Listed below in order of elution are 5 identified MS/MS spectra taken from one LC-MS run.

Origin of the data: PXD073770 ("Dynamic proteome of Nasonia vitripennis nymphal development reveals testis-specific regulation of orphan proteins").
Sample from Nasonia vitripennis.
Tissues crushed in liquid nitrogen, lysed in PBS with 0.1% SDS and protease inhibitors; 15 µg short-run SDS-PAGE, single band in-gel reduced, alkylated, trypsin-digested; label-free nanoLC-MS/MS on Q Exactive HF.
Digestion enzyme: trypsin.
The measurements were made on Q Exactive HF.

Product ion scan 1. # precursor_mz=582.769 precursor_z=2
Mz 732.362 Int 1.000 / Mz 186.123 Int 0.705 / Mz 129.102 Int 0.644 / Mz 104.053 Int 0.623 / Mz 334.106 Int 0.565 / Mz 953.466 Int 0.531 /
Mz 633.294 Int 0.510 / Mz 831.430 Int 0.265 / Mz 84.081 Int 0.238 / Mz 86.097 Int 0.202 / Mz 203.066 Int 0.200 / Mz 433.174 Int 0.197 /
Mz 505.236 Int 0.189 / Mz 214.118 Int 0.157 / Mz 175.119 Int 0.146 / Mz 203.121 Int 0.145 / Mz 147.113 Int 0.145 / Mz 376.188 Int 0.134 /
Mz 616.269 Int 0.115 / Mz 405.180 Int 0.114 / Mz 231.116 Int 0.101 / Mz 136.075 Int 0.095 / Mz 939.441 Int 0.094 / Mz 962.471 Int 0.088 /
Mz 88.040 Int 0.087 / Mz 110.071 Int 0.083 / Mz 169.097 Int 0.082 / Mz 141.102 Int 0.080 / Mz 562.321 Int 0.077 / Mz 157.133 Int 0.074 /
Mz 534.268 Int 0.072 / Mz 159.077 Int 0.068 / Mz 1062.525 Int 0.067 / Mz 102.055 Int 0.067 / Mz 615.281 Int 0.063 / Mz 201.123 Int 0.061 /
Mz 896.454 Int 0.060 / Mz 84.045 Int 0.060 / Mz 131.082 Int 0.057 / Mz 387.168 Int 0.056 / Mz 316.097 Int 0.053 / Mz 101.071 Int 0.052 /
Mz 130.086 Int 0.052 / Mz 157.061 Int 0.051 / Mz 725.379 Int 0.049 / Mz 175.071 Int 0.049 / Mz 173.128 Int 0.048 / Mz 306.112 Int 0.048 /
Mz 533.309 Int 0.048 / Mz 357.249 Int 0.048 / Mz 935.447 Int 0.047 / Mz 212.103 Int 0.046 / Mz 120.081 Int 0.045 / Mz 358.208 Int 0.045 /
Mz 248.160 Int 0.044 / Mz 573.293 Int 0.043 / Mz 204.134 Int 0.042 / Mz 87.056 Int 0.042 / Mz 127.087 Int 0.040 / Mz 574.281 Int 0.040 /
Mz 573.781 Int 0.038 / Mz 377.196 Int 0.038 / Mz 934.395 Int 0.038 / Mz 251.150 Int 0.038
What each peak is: 175.119: y1 +R; 505.236: y4 +ESN; 633.294: y5 +Q; 732.362: y6 +V; 831.430: y7 +V; 962.471: y8 +M; 203.066: b2 +SD; 334.106: b3 +M; 433.174: b4 +V; 615.281: y5-H2O; 616.269: y5-NH3; 316.097: b3-H2O; 175.071: a2; 306.112: a3; 405.180: a4; 203.121: internal MV-CO; 231.116: internal MV; 84.045: E-H2O immonium; 87.056: N immonium; 88.040: D immonium; 101.071: Q immonium; 102.055: E immonium; 104.053: M immonium
Sequence: SDMVVQESNR (99%)

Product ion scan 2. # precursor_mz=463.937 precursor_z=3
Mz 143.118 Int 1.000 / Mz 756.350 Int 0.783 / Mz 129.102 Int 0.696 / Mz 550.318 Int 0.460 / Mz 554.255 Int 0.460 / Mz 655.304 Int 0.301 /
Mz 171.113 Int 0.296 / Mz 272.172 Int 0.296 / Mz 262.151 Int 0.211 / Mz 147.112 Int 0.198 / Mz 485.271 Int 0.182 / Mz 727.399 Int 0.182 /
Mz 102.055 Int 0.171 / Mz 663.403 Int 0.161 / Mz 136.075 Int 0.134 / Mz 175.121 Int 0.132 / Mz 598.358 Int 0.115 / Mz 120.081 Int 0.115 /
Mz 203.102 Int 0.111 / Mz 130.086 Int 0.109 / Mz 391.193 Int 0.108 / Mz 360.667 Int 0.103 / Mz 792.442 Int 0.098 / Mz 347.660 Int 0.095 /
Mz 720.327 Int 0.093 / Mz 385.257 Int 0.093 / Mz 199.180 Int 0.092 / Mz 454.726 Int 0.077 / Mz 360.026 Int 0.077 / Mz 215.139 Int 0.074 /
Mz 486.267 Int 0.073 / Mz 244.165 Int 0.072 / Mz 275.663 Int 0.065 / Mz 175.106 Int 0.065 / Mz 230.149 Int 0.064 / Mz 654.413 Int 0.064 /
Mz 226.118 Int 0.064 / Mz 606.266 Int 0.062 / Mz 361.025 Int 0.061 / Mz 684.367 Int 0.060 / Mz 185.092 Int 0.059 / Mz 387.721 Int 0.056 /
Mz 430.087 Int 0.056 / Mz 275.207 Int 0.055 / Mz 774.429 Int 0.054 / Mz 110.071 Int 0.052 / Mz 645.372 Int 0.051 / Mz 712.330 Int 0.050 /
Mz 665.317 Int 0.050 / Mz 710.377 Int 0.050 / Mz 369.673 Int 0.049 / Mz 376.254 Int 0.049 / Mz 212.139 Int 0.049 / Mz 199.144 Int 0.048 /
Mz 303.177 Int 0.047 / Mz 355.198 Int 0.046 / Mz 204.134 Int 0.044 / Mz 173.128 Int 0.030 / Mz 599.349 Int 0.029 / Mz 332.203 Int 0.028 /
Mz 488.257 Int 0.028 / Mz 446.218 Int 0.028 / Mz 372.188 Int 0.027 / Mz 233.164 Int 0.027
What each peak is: 147.112: y1 +K; 275.207: y2 +K; 376.254: y3 +T; 550.318: y5 +SS; 275.663: y5²⁺; 663.403: y6 +I; 332.203: y6²⁺; 792.442: y7 +E; 372.188: b3 +NKE; 485.271: b4 +L; 598.358: b5 +L; 727.399: b6 +E; 129.102: y1-H2O; 130.086: y1-NH3; 774.429: y7-H2O; 387.721: y7-H2O²⁺; 226.118: b2-NH3; 710.377: b6-NH3; 355.198: b6-H2O²⁺; 102.055: E immonium
Sequence: NKELLEISSTKK (99%)
Likely also present: GITTYESR (2+, m/z 463.73): 171.113: b2; 262.151: y2; 391.193: y3; 554.255: y4; 655.304: y5; 665.317: b6; 756.350: y6

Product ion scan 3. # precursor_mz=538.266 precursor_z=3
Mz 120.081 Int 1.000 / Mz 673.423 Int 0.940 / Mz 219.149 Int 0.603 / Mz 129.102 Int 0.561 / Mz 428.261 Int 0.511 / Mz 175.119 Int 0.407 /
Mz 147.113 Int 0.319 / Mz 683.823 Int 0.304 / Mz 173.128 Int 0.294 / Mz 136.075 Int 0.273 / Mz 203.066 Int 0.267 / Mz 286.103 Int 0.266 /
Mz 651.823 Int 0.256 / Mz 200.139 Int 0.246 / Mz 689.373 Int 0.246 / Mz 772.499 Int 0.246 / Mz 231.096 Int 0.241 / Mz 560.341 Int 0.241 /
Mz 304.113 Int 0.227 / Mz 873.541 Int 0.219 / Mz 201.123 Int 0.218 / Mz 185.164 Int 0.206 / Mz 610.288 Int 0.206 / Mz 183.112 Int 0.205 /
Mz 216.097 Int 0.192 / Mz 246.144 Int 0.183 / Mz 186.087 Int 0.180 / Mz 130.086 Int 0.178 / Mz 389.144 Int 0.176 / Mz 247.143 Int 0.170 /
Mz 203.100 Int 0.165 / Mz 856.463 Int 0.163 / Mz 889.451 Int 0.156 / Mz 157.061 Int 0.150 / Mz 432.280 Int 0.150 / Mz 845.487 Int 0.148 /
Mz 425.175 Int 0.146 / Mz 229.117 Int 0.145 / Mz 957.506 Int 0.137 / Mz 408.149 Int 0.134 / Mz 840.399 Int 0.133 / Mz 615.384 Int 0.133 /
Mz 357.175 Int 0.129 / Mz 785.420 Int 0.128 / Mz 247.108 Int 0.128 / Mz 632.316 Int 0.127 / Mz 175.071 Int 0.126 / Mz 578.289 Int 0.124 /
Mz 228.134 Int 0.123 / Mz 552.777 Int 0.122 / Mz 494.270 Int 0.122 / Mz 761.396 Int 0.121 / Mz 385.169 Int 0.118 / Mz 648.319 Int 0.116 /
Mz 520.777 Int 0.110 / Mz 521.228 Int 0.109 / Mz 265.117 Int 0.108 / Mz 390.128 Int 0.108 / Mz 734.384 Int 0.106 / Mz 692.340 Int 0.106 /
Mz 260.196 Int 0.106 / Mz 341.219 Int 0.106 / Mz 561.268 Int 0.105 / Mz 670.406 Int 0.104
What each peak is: 175.119: y1 +R; 428.261: y4 +PVG; 670.406: y6 +NK; 785.420: y7 +D; 856.463: y8 +A; 957.506: y9 +T; 552.777: y10²⁺ +M[Oxidation]; 610.288: y11²⁺ +D; 683.823: y12²⁺ +F; 247.143: b2 +VF; 520.777: y10-CH4SO²⁺; 578.289: y11-CH4SO²⁺; 651.823: y12-CH4SO²⁺; 219.149: a2; 120.081: F immonium
Sequence: VFFDM[Oxidation]TADNKPVGR (99%)

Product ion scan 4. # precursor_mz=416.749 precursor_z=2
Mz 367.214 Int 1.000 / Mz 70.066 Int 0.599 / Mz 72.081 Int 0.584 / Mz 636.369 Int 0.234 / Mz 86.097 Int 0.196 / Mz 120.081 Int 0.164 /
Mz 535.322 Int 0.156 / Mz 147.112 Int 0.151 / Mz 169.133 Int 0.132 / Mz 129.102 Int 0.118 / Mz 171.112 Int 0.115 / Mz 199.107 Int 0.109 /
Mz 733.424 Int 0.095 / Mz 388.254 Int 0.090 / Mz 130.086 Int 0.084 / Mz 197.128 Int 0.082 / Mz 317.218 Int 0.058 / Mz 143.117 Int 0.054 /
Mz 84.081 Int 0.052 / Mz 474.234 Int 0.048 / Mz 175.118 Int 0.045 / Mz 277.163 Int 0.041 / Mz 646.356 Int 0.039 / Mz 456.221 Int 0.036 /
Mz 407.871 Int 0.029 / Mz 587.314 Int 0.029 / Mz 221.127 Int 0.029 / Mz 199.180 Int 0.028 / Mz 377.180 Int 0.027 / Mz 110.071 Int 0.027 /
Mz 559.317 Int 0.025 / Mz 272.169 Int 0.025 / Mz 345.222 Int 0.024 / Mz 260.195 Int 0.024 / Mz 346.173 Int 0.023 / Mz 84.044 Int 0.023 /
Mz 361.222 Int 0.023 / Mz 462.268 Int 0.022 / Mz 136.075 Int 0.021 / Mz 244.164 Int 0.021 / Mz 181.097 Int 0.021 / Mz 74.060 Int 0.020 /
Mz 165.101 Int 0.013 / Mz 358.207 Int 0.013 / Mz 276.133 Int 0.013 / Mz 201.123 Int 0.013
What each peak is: 147.112: y1 +K; 260.195: y2 +I; 317.218: y3 +G; 388.254: y4 +A; 535.322: y5 +F; 636.369: y6 +T; 733.424: y7 +P; 367.214: y7²⁺; 197.128: b2 +VP; 129.102: y1-H2O; 130.086: y1-NH3; 358.207: y7-H2O²⁺; 169.133: a2; 143.117: internal GI-CO; 171.112: internal GI; 181.097: internal PT-H2O; 199.107: internal PT; 276.133: internal FAG; 346.173: internal PTF; 377.180: internal TFAG; 474.234: internal PTFAG; 587.314: internal PTFAGI; 70.066: P immonium; 72.081: V immonium; 74.060: T immonium; 84.081: K-NH3 immonium; 86.097: L/I immonium; 120.081: F immonium
Sequence: VPTFAGIK (99%)

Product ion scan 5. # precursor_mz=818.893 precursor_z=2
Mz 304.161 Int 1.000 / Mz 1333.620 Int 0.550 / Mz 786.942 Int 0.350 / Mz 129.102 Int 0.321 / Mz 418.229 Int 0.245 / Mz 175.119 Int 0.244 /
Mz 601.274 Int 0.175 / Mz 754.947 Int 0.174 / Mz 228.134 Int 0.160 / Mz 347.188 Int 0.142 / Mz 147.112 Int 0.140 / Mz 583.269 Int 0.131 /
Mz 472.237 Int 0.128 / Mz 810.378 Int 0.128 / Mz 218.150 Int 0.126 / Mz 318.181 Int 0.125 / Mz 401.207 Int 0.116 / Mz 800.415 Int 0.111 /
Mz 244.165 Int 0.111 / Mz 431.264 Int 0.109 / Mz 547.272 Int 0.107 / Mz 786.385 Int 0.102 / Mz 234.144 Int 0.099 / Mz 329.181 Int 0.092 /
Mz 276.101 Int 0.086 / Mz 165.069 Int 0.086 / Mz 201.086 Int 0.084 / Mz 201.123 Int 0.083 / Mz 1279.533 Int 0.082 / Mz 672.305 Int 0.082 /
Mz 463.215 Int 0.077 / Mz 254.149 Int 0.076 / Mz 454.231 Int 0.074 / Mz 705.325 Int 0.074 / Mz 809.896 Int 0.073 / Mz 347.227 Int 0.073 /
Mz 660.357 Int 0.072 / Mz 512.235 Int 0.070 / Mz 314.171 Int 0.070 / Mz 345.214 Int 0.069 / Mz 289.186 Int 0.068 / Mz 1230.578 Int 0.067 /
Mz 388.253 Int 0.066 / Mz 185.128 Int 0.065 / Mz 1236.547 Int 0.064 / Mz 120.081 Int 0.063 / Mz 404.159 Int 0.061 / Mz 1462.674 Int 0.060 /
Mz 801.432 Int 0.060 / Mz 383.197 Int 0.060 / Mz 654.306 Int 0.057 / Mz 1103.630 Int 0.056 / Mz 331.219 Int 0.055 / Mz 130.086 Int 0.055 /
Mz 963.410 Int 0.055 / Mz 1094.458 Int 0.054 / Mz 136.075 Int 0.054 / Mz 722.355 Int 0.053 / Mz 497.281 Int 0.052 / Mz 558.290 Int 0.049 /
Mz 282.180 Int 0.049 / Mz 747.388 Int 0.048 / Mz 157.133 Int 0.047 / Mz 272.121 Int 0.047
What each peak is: 175.119: y1 +R; 304.161: y2 +E; 722.355: y5 +FRD; 705.325: y11²⁺; 228.134: b3 +AGV; 786.385: b8; 1333.620: b12; 963.410: y7-NH3; 1094.458: y8-NH3; 1279.533: y10-NH3; 810.378: p-NH3²⁺; 120.081: F immonium
Sequence: AGVLGQMEEFRDER (90%)